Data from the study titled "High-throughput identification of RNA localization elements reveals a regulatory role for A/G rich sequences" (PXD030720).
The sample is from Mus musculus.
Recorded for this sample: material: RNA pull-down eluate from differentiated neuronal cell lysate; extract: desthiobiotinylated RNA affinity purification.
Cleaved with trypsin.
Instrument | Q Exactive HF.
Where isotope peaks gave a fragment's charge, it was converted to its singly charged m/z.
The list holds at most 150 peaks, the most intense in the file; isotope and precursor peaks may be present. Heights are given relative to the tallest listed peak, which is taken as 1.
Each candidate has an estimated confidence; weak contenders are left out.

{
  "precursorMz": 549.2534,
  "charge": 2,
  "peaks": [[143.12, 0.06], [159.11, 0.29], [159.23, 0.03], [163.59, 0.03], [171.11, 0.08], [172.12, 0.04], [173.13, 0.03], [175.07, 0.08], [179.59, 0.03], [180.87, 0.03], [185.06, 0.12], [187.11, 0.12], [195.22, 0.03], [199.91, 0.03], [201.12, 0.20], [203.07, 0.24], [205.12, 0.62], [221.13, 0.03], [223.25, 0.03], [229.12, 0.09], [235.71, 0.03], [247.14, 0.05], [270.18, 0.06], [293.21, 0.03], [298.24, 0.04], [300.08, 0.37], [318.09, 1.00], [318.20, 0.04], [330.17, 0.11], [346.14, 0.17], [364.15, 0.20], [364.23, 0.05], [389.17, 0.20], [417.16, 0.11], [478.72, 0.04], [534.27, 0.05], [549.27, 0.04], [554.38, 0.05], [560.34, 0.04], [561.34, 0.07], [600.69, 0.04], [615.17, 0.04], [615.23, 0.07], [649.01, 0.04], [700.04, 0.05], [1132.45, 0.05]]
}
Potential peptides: {"DSDVFTDLSV": "99%"}
Modified residues: none
Mass error: -0.2 ppm
Intensity explained: 72%
Backbone bonds with an ion: 5 of 9
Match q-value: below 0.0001
Neutral mass: 1096.492 Da
Labelled peaks:
173.13 internal-LS-CO
175.07 a2
185.06 b2-H2O
187.11 y2-H2O
201.12 internal-LS
203.07 b2
205.12 y2
229.12 internal-DL
247.14 internal-VF
300.08 b3-H2O
318.09 b3
318.20 y3
330.17 internal-TDL
346.14 internal-FTD-H2O
364.15 internal-FTD
389.17 a4
417.16 b4